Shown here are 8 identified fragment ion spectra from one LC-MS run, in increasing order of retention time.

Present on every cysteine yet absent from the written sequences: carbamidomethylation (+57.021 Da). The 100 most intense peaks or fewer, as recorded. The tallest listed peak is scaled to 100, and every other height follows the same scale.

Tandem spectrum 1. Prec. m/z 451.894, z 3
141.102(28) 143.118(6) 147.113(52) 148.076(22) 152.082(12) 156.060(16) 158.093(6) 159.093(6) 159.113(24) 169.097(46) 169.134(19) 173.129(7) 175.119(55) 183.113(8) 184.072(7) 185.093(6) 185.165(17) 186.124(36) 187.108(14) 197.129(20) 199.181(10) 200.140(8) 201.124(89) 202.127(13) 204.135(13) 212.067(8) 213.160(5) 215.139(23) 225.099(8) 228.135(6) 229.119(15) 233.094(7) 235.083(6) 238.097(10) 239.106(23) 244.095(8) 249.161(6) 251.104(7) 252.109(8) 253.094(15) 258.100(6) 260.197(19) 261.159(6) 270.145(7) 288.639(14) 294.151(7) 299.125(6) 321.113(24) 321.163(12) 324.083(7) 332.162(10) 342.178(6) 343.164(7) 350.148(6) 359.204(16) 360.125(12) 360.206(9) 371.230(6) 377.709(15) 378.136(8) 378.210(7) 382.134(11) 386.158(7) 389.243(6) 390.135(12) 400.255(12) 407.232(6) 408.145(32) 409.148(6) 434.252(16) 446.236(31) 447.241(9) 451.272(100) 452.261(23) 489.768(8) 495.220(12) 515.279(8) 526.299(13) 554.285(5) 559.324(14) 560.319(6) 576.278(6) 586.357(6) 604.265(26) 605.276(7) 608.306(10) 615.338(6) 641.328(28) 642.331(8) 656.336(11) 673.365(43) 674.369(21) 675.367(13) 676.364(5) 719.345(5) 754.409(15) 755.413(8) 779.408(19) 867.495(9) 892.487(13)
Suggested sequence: NNEELIDHEIK
Reliability: 0.99
Other candidates: none close
Mods: none; Explained intensity: 16%; Cleavages seen: 7 of 10; Neutral mass: 1352.660 Da; Residues whose order the peaks leave open: N1-E4
Fragment ions: y1 (147.11) | y2 (260.20) | y3 (389.24) | y4 (526.30) | y5 (641.33) | y5++ (321.16) | y6 (754.41) | y6++ (377.71) | y7 (867.50) | y7++ (434.25) | y3-H2O (371.23) | y8-H2O++ (489.77) | y9-H2O++ (554.29) | b2-NH3 (212.07) | y6++ M+1 (378.21) | y5 M+1 (642.33) | y6 M+1 (755.41)

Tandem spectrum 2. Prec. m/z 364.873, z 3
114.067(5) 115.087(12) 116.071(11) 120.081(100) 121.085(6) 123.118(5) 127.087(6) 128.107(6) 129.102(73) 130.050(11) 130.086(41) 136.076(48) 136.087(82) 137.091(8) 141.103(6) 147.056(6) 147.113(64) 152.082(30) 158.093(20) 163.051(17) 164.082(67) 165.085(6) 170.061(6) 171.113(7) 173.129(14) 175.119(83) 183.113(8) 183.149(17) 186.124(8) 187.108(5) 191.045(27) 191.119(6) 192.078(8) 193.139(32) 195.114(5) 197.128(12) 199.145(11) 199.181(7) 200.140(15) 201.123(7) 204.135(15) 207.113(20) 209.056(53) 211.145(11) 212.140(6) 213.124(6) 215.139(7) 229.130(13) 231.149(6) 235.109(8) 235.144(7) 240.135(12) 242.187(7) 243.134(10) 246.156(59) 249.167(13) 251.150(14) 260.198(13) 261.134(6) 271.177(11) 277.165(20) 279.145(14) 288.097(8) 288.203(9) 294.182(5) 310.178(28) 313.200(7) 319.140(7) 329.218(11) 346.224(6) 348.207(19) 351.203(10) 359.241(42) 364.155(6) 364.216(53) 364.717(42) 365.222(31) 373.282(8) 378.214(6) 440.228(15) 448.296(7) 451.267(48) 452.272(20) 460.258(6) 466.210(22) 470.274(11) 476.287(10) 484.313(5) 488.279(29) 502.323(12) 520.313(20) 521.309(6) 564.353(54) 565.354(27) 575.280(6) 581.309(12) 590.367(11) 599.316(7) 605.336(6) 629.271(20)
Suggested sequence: KLSFEEIAR
Reliability: 0.99
Other candidates: none close
Mods: none; Explained intensity: 22%; Cleavages seen: 7 of 8; Organism: Bombyx mori; Neutral mass: 1091.597 Da; Residues whose order the peaks leave open: K1-L2
Fragment ions: y1 (175.12) | y2 (246.16) | y3 (359.24) | y4 (488.28) | b2 (242.19) | b3 (329.22) | b4 (476.29) | b5 (605.34) | y1-NH3 (158.09) | y2-NH3 (229.13) | y4-H2O (470.27) | y5-H2O (599.32) | a4 (448.30) | imm(F) (120.08) | imm(F) M+1 (121.09)

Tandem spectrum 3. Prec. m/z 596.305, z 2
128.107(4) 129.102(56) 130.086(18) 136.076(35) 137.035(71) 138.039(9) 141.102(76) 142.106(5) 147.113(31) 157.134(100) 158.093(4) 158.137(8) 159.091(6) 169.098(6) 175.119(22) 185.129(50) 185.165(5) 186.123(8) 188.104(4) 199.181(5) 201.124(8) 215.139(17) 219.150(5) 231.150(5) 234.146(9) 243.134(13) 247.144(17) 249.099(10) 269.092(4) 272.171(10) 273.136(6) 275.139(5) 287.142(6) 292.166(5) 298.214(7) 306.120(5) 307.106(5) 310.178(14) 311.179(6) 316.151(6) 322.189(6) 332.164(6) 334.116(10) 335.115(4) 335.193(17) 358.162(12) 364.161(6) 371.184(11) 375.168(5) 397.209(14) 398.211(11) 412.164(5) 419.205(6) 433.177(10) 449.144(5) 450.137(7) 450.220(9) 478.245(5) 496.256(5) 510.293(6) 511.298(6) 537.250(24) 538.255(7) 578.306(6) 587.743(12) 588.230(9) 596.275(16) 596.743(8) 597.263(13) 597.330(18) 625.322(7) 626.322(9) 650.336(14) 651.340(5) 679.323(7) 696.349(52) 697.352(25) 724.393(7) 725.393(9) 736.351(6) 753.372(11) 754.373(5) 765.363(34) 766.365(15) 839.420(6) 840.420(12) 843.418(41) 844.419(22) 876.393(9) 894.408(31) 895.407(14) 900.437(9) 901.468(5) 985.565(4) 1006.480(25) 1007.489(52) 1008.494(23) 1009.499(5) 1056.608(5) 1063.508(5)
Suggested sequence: AILEDISDTSK
Reliability: 0.90
Other candidates: none close
Mods: none; Explained intensity: 40%; Cleavages seen: 9 of 10; Neutral mass: 1190.595 Da; Residues whose order the peaks leave open: A1-I2
Fragment ions: y1 (147.11) | y2 (234.15) | y3 (335.19) | y4 (450.22) | y5 (537.25) | y6 (650.34) | y7 (765.36) | y8 (894.41) | y9 (1007.49) | b2 (185.13) | b3 (298.21) | y1-H2O (129.10) | y1-NH3 (130.09) | y8-H2O (876.39) | b7-H2O (724.39) | b8-H2O (839.42) | a2 (157.13) | int(DIS) (316.15) | int(LED) (358.16) | a2 M+1 (158.14) | y5 M+1 (538.26) | y6 M+1 (651.34) | y7 M+1 (766.37) | y8 M+1 (895.41) | y9 M+1 (1008.49) | y9 M+2 (1009.50)

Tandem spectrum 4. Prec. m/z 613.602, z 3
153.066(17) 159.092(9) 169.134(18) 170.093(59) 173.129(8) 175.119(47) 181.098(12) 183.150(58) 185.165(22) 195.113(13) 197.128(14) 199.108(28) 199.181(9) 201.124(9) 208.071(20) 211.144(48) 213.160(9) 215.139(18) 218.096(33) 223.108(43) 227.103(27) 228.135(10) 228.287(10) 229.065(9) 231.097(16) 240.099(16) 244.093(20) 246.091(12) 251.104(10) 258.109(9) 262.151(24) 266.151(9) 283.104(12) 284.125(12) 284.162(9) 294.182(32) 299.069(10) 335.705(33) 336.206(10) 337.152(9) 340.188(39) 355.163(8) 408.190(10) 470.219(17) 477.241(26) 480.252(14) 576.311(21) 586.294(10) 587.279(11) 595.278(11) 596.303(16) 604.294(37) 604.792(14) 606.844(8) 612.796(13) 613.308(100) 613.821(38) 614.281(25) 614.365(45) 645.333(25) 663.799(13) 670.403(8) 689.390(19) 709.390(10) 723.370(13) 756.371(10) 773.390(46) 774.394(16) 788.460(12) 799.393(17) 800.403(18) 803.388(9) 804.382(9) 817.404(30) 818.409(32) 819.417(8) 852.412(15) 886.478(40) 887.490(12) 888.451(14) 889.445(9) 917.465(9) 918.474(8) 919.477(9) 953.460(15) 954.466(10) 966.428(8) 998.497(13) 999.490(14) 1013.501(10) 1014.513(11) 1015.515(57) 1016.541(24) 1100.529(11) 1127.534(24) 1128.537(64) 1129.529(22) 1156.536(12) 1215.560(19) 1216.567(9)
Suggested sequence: NMSYQDFTEKDGEFK
Reliability: 0.90
Other candidates: none close
Mods: none; Explained intensity: 11%; Cleavages seen: 9 of 14; Organism: Bombyx mori; Neutral mass: 1837.784 Da; Residues whose order the peaks leave open: N1-M2, S3-Q5, G12-E13, F14-K15
Fragment ions: y2 (294.18) | y4 (480.25) | y5 (595.28) | y6 (723.37) | y7 (852.41) | y8 (953.46) | y9 (1100.53) | y10 (1215.56) | b2 (246.09) | y11-NH3++ (663.80) | b2-NH3 (229.07) | a2 (218.10) | y8 M+1 (954.47) | y10 M+1 (1216.57)

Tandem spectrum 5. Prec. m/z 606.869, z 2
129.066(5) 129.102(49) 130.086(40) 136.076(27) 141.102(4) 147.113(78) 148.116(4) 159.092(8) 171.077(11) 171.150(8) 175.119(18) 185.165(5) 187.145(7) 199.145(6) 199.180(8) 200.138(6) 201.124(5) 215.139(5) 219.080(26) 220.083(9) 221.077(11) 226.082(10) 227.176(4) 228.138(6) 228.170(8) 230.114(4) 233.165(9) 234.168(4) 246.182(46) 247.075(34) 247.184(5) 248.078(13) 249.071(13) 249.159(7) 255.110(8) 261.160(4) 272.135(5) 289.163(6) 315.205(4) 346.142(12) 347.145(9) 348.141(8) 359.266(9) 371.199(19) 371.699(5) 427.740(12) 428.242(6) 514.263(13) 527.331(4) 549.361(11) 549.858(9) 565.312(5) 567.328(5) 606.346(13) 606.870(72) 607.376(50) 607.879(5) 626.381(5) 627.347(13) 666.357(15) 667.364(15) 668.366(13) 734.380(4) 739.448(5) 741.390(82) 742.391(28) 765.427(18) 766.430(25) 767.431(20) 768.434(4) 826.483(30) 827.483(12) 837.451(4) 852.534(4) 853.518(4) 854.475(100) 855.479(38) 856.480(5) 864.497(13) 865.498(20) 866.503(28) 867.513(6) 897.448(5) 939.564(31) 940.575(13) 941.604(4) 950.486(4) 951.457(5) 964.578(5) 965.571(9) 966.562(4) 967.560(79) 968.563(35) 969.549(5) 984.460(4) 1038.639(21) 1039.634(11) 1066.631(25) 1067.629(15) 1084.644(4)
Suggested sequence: DRLEINLLVK
Reliability: 0.99
Other candidates: none close
Mods: none; Explained intensity: 64%; Cleavages seen: 8 of 9; Organism: Bombyx mori; Neutral mass: 1211.723 Da; Residues whose order the peaks leave open: L3-E4
Fragment ions: y1 (147.11) | y2 (246.18) | y3 (359.27) | y8 (941.60) | y9++ (549.36) | b2 (272.14) | b4 (514.26) | b5 (627.35) | b6 (741.39) | b6++ (371.20) | b7 (854.48) | b7++ (427.74) | b8 (967.56) | b9 (1066.63) | y1-H2O (129.10) | y1-NH3 (130.09) | y2-H2O (228.17) | b2-NH3 (255.11) | b7-NH3 (837.45) | a7 (826.48) | a8 (939.56) | a9 (1038.64) | precursor++ (606.87) | int(LL-CO) (199.18) | int(LL) (227.18) | y1 M+1 (148.12) | y2 M+1 (247.18) | b6++ M+1 (371.70) | b7++ M+1 (428.24) | y9++ M+1 (549.86) | precursor++ M+1 (607.38) | precursor++ M+2 (607.88) | b6 M+1 (742.39) | a7 M+1 (827.48) | b7 M+1 (855.48) | b7 M+2 (856.48) | a8 M+1 (940.58) | b8 M+1 (968.56) | a9 M+1 (1039.63) | b9 M+1 (1067.63)

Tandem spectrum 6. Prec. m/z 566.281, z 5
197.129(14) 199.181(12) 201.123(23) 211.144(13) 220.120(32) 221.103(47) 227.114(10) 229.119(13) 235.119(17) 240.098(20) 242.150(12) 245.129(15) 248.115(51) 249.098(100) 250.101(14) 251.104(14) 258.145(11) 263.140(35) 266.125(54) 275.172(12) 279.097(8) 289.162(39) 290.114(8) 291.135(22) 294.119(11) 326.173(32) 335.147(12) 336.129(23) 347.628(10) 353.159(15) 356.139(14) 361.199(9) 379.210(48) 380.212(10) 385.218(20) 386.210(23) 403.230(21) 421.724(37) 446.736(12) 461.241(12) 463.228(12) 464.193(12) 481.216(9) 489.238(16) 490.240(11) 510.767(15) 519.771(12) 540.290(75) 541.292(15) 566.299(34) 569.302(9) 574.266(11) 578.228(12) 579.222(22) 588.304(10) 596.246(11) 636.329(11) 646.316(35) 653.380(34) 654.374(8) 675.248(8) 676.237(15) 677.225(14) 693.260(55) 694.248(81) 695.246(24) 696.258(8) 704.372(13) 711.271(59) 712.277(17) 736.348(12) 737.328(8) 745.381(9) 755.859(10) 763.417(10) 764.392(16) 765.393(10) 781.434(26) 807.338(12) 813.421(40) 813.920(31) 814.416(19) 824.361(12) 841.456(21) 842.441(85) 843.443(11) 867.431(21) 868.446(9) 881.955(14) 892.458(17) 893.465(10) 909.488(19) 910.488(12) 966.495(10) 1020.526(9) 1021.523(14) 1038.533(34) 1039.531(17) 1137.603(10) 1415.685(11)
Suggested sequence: QHSQDDIIQHPLDYVEQQIHQQK
Reliability: 0.99
Other candidates: none close
Mods: none; Explained intensity: 68%; Cleavages seen: 17 of 22; Neutral mass: 2826.369 Da; Residues whose order the peaks leave open: Q1-H2, I8-Q9, P11-L12, D13-Y14, Q22-K23
Fragment ions: y2 (275.17) | y3 (403.23) | y4 (540.29) | y5 (653.38) | y6 (781.43) | y7 (909.49) | y8 (1038.53) | y8++ (519.77) | y9 (1137.60) | y9++ (569.30) | y11 (1415.69) | y13++ (813.42) | y14++ (881.96) | y14+++ (588.30) | b2 (266.13) | b3 (353.16) | b4 (481.22) | b5 (596.25) | b6 (711.27) | b6++ (356.14) | b7 (824.36) | y2-NH3 (258.15) | y3-H2O (385.22) | y3-NH3 (386.21) | y7-NH3 (892.46) | y7-NH3++ (446.74) | y8-H2O (1020.53) | y8-H2O++ (510.77) | b2-H2O (248.12) | b2-NH3 (249.10) | b3-H2O (335.15) | b3-NH3 (336.13) | b4-NH3 (464.19) | b5-H2O (578.23) | b5-NH3 (579.22) | b5-NH3++ (290.11) | b6-H2O (693.26) | b6-NH3 (694.25) | b6-NH3++ (347.63) | b7-NH3 (807.34) | b13-NH3++ (755.86) | int(DI-CO) (201.12) | int(PL) (211.14) | int(DI) (229.12) | int(HP) (235.12) | int(IQ) (242.15) | int(DY-CO) (251.10) | int(YV) (263.14) | int(DY) (279.10) | int(PLD) (326.17) | int(IQH) (379.21) | int(HPLD) (463.23) | int(PLDY) (489.24) | b2-NH3 M+1 (250.10) | int(IQH) M+1 (380.21) | int(PLDY) M+1 (490.24) | y4 M+1 (541.29) | b6-NH3 M+1 (695.25) | b6 M+1 (712.28) | y13++ M+1 (813.92) | y13++ M+2 (814.42) | y7-NH3 M+1 (893.47) | y7 M+1 (910.49) | y8 M+1 (1039.53)

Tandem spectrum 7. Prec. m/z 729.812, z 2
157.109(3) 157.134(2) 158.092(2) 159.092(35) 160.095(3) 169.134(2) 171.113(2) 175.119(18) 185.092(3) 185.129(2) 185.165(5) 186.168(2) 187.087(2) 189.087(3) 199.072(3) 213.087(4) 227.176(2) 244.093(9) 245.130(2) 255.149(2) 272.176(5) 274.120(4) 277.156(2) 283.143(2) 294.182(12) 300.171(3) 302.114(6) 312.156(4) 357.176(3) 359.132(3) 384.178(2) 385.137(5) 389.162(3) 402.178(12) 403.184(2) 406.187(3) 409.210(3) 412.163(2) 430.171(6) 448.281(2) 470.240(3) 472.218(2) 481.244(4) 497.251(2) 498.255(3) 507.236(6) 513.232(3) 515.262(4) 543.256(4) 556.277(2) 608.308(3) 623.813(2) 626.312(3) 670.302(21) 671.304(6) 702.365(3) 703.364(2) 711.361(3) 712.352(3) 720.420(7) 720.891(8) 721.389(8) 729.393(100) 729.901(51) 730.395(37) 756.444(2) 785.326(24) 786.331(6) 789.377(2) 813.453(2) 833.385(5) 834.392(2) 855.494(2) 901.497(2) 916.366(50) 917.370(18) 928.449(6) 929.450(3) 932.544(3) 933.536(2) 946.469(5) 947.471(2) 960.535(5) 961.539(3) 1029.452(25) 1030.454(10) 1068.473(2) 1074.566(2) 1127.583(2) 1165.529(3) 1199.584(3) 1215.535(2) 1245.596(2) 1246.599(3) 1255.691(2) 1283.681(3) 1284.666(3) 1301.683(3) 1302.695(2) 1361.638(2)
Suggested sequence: AGDWLMDYTCAR
Reliability: 0.99
Other candidates: none close
Mods: only the fixed ones; Explained intensity: 43%; Cleavages seen: 8 of 11; Neutral mass: 1457.609 Da; Residues whose order the peaks leave open: A1-D3, C10-A11
Fragment ions: y1 (175.12) | y3 (406.19) | y4 (507.24) | y5 (670.30) | y6 (785.33) | y7 (916.37) | y8 (1029.45) | y9 (1215.54) | b3 (244.09) | b4 (430.17) | b5 (543.26) | y1-H2O (157.11) | y1-NH3 (158.09) | y3-NH3 (389.16) | b4-H2O (412.16) | a4 (402.18) | a5 (515.26) | int(LM) (245.13) | int(WL-CO) (272.18) | int(DW-CO) (274.12) | int(WL) (300.17) | int(DW) (302.11) | int(GDWL) (472.22) | imm(W) (159.09) | imm(W) M+1 (160.10) | a4 M+1 (403.18) | y5 M+1 (671.30) | y6 M+1 (786.33) | y7 M+1 (917.37) | y8 M+1 (1030.45)

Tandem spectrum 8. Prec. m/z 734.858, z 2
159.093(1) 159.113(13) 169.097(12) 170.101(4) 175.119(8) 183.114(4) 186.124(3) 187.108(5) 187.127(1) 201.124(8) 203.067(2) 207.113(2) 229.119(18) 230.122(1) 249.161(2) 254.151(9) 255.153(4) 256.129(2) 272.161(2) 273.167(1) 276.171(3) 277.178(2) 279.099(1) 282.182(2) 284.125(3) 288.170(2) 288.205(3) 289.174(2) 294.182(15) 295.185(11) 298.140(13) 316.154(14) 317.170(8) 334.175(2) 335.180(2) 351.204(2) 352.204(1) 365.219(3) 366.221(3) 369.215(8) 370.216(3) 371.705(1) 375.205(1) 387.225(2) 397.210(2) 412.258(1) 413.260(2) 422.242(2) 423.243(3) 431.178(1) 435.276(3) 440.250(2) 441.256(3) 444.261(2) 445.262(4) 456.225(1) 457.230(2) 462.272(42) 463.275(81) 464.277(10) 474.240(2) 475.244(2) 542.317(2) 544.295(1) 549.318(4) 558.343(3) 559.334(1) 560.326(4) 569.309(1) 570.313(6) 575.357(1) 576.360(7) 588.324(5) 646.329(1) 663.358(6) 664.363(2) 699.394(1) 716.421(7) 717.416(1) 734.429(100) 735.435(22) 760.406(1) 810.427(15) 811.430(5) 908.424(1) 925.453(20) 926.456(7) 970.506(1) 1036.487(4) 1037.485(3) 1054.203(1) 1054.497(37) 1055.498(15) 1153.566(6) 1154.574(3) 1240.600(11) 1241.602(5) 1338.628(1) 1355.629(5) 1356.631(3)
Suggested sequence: LDSVEDFNNFIR
Reliability: 0.99
Other candidates: none close
Mods: none; Explained intensity: 33%; Cleavages seen: 11 of 11; Organism: Bombyx mori; Neutral mass: 1467.701 Da; Residues whose order the peaks leave open: none
Fragment ions: y1 (175.12) | y2 (288.21) | y3 (435.28) | y4 (549.32) | y5 (663.36) | y6 (810.43) | y7 (925.45) | y8 (1054.50) | y9 (1153.57) | y10 (1240.60) | y11 (1355.63) | b2 (229.12) | b3 (316.15) | y5-NH3 (646.33) | y7-NH3 (908.42) | y8-H2O (1036.49) | b3-H2O (298.14) | b4-H2O (397.21) | a2 (201.12) | int(NFI) (375.21) | int(DSVE) (431.18) | b2 M+1 (230.12) | y5 M+1 (664.36) | y6 M+1 (811.43) | y7 M+1 (926.46) | y8-H2O M+1 (1037.49) | y8 M+1 (1055.50) | y9 M+1 (1154.57) | y10 M+1 (1241.60) | y11 M+1 (1356.63)

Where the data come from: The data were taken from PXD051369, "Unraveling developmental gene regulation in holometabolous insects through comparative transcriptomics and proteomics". The sample was sourced from Bombyx mori. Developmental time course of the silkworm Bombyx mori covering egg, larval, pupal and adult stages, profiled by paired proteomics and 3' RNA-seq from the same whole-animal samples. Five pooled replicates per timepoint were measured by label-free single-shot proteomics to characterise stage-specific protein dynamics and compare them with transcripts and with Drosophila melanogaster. Sample details: material: whole animal; time: egg, freshly laid (white); stage: egg. The protease here was trypsin. Instrument: Orbitrap Exploris 480; fragmentation: HCD.